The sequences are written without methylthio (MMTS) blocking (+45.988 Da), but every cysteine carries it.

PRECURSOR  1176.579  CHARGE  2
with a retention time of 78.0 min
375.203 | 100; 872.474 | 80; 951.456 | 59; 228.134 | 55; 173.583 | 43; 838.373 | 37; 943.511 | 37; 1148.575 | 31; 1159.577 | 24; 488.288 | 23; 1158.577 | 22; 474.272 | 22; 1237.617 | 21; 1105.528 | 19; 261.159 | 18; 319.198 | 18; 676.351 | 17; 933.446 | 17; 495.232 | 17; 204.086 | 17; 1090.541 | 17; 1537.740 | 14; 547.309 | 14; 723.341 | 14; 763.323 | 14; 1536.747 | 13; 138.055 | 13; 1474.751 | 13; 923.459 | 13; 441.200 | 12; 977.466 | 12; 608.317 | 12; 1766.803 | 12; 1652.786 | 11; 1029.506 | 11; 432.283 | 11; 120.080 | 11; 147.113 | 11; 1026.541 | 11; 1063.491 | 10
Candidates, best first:
#1 INFLVNN[Deamidated]GGGQFM[Oxidation]APVEDITAK (80%)
#2 INFLVN[Deamidated]NGGGQFM[Oxidation]APVEDITAK (15%)
Precursor neutral mass: 2351.143 Da
Assigned peaks (first sequence): 120.08 -> imm. F; 147.11 -> y1; 228.13 -> b2; 261.16 -> FL internal; 319.20 -> y3; 375.20 -> b3; 432.28 -> y4; 441.20 -> PVED internal; 474.27 -> NFLV internal; 488.29 -> b4; 547.31 -> y5; 676.35 -> y6; 872.47 -> y8; 943.51 -> y9; 1090.54 -> y10; 1237.62 -> y11; 1536.75 -> y15; 1537.74 -> y15+i

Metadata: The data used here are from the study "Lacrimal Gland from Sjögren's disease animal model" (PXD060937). This sample is of Mus musculus origin. Experimental condition: material: lacrimal gland; strain: BALB/c; health: healthy control; time: 38 weeks of age; extract: urea lysate, S-Trap tryptic digest. Digest: trypsin. Run on Orbitrap Fusion ETD, fragmented with HCD.